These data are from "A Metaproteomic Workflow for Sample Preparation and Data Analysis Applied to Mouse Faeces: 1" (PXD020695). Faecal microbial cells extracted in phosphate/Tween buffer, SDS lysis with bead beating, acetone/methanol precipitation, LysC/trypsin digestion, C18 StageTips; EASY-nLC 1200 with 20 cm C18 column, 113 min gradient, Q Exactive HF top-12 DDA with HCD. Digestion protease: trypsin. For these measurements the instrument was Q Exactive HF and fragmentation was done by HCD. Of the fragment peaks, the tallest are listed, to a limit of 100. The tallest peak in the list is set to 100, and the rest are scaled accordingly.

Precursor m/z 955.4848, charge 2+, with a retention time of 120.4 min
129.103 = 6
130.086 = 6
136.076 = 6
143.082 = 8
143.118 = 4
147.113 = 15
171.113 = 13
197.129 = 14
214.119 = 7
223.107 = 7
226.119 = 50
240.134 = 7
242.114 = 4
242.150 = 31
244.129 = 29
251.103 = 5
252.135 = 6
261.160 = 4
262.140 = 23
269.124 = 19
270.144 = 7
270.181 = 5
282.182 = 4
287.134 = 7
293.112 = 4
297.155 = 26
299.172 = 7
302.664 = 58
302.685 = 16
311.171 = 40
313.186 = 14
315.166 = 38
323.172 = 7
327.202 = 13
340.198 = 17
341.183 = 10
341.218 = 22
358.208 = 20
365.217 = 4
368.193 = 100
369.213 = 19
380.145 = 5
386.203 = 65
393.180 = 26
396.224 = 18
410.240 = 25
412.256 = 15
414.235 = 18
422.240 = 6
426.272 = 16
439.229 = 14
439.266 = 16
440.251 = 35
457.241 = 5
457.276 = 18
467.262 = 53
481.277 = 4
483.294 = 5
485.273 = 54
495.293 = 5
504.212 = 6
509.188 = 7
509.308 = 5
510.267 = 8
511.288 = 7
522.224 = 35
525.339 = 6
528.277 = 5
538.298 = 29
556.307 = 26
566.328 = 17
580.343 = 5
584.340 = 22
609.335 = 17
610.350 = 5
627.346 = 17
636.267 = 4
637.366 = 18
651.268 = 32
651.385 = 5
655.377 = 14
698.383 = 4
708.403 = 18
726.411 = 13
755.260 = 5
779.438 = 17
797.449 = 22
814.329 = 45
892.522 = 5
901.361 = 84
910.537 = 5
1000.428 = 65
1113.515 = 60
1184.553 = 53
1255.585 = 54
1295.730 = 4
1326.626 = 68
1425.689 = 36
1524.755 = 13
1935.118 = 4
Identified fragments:
147.113 y1 +K
262.140 y2 +D
393.180 y3 +M
522.224 y4 +E
651.268 y5 +E
814.329 y6 +Y
901.361 y7 +S
1000.428 y8 +V
1113.515 y9 +L
1184.553 y10 +A
1255.585 y11 +A
1326.626 y12 +A
1425.689 y13 +V
1524.755 y14 +V
244.129 b3 +GSV
315.166 b4 +A
386.203 b5 +A
485.273 b6 +V
584.340 b7 +V
655.377 b8 +A
726.411 b9 +A
797.449 b10 +A
910.537 b11 +L
129.103 y1-H2O
130.086 y1-NH3
504.212 y4-H2O
226.119 b3-H2O
297.155 b4-H2O
368.193 b5-H2O
467.262 b6-H2O
566.328 b7-H2O
637.366 b8-H2O
708.403 b9-H2O
779.438 b10-H2O
892.522 b11-H2O
358.208 a5
457.276 a6
143.082 internal-AA
143.118 internal-VA-CO
171.113 internal-VA
214.119 internal-AAA
223.107 internal-SY-CO
242.150 internal-VAA
251.103 internal-SY
270.181 internal-AVV
293.112 internal-YE
313.186 internal-VAAA
327.202 internal-AAAL
341.218 internal-VAAV
380.145 internal-SYE
509.188 internal-SYEE
136.076 immonium Y
Best hit: GSVAAVVAAALVSYEEMDK (0.99)
Molecular formula: C83H136N20O29S | Bond coverage: 16 of 18 | Residues the ladder does not order: G1-V3